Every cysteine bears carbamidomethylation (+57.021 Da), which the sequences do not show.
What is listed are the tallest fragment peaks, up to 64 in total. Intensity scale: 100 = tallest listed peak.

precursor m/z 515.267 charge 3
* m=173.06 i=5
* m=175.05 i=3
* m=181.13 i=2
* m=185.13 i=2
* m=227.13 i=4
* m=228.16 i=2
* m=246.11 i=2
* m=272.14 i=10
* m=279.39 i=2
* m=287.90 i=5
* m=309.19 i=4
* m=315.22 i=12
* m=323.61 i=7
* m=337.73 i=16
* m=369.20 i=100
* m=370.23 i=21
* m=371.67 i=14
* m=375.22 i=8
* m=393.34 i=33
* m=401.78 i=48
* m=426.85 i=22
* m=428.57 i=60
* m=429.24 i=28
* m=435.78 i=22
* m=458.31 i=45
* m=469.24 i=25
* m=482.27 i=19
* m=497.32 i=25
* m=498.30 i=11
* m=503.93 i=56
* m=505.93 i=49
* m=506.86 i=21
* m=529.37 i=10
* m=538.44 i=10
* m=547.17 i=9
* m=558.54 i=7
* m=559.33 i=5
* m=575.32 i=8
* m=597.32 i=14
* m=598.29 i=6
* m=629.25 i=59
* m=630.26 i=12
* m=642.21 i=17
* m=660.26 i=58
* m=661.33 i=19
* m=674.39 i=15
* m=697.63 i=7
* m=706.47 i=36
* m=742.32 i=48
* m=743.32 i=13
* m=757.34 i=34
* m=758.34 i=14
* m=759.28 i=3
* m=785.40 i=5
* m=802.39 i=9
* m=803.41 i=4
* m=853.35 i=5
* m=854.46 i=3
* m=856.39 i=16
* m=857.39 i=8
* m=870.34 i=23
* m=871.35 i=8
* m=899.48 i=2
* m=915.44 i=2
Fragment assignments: 629.25: y4+, 742.32: y5+, 401.78: b7++, 458.31: b8++, 706.47: y11++, 469.24: y3+, 870.34: y6+, 435.78: y6++, 337.73: b6++, 674.39: b6+, 371.67: y5++, 743.32: y5+ isotope, 315.22: y4++, 630.26: y4+ isotope, 529.37: b9-H2O++, 538.44: b9++, 802.39: b7+, 575.32: b5+, 871.35: y6+ isotope, 173.06: b2-NH3+, 785.40: b7-NH3+, 853.35: y6-NH3+, 803.41: b7+ isotope, 309.19: y2+, 854.46: y6-NH3+ isotope, 181.13: y1+, 915.44: b8+
Match: K[+4.0251]GTHFVQLCCQR[+6.0201] (confident)
Formula: C58[13C]6H100[2H]4N22O18S2 | Calculated monoisotopic mass: 1542.7793 Da | Explained intensity: 40% | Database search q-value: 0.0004 | Protein match: Methylcrotonoyl-CoA carboxylase beta chain, mitochondrial (MCCC2, Q9HCC0) | Neutral mass: 1542.779 Da

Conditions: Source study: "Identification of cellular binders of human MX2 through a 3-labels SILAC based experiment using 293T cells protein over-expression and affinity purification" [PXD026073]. This one is from Homo sapiens. Cleaved with trypsin. Data were collected on LTQ Orbitrap Velos. Fragment m/z values are accurate only to about 0.5.